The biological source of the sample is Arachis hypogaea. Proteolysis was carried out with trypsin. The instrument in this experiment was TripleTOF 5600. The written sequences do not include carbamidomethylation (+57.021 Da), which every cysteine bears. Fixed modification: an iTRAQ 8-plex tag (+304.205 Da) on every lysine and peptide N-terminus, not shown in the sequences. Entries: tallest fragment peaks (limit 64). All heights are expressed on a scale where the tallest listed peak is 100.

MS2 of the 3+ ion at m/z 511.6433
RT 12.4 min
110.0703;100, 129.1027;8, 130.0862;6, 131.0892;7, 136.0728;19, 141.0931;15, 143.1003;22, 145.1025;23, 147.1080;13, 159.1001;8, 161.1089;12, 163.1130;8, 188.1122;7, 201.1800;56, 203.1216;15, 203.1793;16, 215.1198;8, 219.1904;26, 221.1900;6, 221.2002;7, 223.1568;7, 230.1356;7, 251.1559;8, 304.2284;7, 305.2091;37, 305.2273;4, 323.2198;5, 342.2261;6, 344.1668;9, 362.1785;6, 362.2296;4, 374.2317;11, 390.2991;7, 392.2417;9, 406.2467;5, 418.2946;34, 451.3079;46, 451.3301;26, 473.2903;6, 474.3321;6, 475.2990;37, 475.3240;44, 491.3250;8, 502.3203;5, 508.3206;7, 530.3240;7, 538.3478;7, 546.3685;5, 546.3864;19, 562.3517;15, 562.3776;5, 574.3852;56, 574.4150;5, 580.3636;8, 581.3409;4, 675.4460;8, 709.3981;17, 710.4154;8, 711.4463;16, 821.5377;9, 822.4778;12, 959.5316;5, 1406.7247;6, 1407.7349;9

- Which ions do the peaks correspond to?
  imm H at 110.0703 | tag ion at 305.2091 | a1 at 390.2991 | b1 at 418.2946 | b2 at 475.3240 | a3 at 546.3864 | y2-H2O at 562.3517 | b3 at 574.3852 | y2 at 580.3636 | y3 at 709.3981 | b4 at 711.4463 | y4 at 822.4778 | y5 at 959.5316

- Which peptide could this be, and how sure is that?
  * LGVHLEEK (prob. 0.99)

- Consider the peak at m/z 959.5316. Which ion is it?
  The peak at m/z 959.5316 belongs to y5, i.e. the last 5 residues (HLEEK), charge 1+.

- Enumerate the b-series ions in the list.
  b1, b2, b3 and b4.

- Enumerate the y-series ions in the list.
  y2, y3, y4 and y5.

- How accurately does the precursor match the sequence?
  Computed m/z 511.6467, giving -6.7 ppm error.